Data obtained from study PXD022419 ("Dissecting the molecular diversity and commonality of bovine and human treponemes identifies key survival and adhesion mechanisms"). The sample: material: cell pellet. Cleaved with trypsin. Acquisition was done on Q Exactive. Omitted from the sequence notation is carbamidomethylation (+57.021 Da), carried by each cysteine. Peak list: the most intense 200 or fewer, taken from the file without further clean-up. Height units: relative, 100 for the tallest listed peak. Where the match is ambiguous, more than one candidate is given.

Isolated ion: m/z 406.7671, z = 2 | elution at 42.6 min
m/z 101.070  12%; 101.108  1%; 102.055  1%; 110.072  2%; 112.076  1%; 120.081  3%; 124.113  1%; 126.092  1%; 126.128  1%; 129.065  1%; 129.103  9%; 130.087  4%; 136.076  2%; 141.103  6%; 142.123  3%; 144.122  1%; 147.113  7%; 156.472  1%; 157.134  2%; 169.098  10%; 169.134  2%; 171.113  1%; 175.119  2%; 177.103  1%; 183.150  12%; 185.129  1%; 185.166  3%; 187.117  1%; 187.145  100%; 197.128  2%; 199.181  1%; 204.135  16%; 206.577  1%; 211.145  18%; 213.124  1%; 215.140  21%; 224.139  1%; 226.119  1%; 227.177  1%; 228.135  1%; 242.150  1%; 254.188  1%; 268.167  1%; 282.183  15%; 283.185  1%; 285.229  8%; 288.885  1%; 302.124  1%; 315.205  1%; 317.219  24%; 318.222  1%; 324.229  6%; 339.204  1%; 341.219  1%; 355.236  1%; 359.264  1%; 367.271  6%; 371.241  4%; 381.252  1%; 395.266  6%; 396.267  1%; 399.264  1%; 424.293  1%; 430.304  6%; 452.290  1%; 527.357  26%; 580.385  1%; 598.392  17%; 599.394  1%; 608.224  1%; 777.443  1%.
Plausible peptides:
#1 TLAPLLGK (high, 99%)
Elemental formula: C38H69N9O10; Monoisotopic mass: 811.5167 Da; Precursor mass error: +3.6 ppm; Matched intensity: 83%; Bond coverage: 6 of 7; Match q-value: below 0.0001; Order not fixed by the main ion series: T1-L2
Explained peaks: 147.113 y1, 204.135 y2, 317.219 y3, 430.304 y4, 527.357 y5, 598.392 y6, 215.140 b2, 129.103 y1-H2O, 130.087 y1-NH3, 197.128 b2-H2O, 268.167 b3-H2O, 187.145 a2, 141.103 int AP-CO, 157.134 int LA-CO, 169.098 int AP, 171.113 int LG, 183.150 int PL-CO, 185.129 int LA, 199.181 int LL-CO, 211.145 int PL, 227.177 int LL, 282.183 int LAP, 324.229 int PLL, 381.252 int PLLG, 395.266 int LAPL, 101.108 imm K, 283.185 int LAP isotope, 318.222 y3 isotope, 396.267 int LAPL isotope, 599.394 y6 isotope